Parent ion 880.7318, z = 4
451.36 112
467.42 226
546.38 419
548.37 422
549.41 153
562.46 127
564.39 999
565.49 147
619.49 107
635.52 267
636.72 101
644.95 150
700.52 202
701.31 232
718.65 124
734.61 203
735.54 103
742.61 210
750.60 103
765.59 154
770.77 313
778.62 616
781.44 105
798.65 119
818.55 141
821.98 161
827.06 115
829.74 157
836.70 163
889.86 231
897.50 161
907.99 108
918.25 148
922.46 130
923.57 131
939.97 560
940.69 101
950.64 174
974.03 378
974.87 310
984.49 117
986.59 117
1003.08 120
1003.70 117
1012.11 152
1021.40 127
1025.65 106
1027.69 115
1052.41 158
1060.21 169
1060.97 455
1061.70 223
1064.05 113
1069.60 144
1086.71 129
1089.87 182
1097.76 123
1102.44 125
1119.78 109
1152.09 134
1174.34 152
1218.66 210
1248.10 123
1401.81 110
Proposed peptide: (itraq8)-LGAPVSSGLSDLFDLTSGVGTLSGSYVAP(ox)K(itraq8) (confidence 65%)
Peaks accounted for:
451.36 112 y1
467.42 226 unknown
546.38 419 b3
548.37 422 unknown
549.41 153 unknown
562.46 127 unknown
564.39 999 y2
565.49 147 y2 M+1
619.49 107 unknown
635.52 267 y3
636.72 101 y3 M+1
644.95 150 unknown
700.52 202 y11^2+
701.31 232 unknown
718.65 124 unknown
734.61 203 y4
735.54 103 y4 M+1
742.61 210 b5
750.60 103 unknown
765.59 154 unknown
770.77 313 unknown
778.62 616 y13^2+
781.44 105 unknown
798.65 119 unknown
818.55 141 unknown
821.98 161 unknown
827.06 115 unknown
829.74 157 b6
836.70 163 unknown
889.86 231 unknown
897.50 161 y5
907.99 108 unknown
918.25 148 unknown
922.46 130 unknown
923.57 131 unknown
939.97 560 b16^2+
940.69 101 unknown
950.64 174 unknown
974.03 378 unknown
974.87 310 unknown
984.49 117 y6
986.59 117 y17^2+
1003.08 120 unknown
1003.70 117 unknown
1012.11 152 unknown
1021.40 127 unknown
1025.65 106 unknown
1027.69 115 unknown
1052.41 158 unknown
1060.21 169 y18^2+
1060.97 455 b19^2+
1061.70 223 unknown
1064.05 113 unknown
1069.60 144 unknown
1086.71 129 b9
1089.87 182 b20^2+
1097.76 123 unknown
1102.44 125 unknown
1119.78 109 unknown
1152.09 134 unknown
1174.34 152 y20^2+
1218.66 210 unknown
1248.10 123 unknown
1401.81 110 b12

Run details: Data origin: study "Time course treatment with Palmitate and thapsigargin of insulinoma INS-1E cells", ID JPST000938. The analysed material came from Rattus rattus. Recorded for this sample: material: INS-1E insulinoma cells; strain: INS-1E. Cleaved with trypsin. These are CID spectra acquired on LTQ Orbitrap Velos. MS2 resolution: low (0.5 m/z tolerance).